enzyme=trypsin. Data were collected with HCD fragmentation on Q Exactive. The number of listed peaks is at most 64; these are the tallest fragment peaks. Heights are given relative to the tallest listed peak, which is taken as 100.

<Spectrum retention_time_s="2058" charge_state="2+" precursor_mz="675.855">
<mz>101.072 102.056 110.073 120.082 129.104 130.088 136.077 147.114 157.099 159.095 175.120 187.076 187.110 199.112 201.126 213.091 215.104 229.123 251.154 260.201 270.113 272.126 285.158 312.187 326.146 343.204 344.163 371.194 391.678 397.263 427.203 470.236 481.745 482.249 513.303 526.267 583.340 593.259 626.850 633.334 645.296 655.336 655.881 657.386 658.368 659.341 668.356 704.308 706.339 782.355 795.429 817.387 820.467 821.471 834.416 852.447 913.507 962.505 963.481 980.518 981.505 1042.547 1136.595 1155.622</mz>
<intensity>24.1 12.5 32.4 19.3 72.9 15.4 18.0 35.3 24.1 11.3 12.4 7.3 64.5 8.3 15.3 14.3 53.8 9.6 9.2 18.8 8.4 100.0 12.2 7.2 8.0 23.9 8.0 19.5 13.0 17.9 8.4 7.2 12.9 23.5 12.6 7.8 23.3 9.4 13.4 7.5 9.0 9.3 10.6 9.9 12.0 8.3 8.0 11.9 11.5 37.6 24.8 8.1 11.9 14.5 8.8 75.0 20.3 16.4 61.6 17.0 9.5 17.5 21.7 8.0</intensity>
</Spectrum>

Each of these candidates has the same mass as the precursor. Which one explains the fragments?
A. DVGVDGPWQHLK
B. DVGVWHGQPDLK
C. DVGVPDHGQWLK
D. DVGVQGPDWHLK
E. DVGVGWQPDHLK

Selected: D, DVGVQGPDWHLK. Matched b and y fragment ions: 7 for A, 6 for B, 6 for C, 10 for D and 7 for E.

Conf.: 0.99
Fragment matches:
mz,ion
101.07,imm(Q)
110.07,imm(H)
129.10,y1-H2O
130.09,y1-NH3
147.11,y1
157.10,internal-VG
159.10,imm(W)
187.11,a2
213.09,internal-PD
215.10,b2
251.15,internal-HL
260.20,y2
270.11,internal-GPD
272.13,b3
285.16,internal-GVQ
371.19,b4
397.26,y3
481.75,y8-H2O²⁺
482.25,y8-NH3²⁺
583.34,y4
795.43,y6
852.45,y7
962.51,y8-H2O
963.48,y8-NH3
980.52,y8
1136.60,y10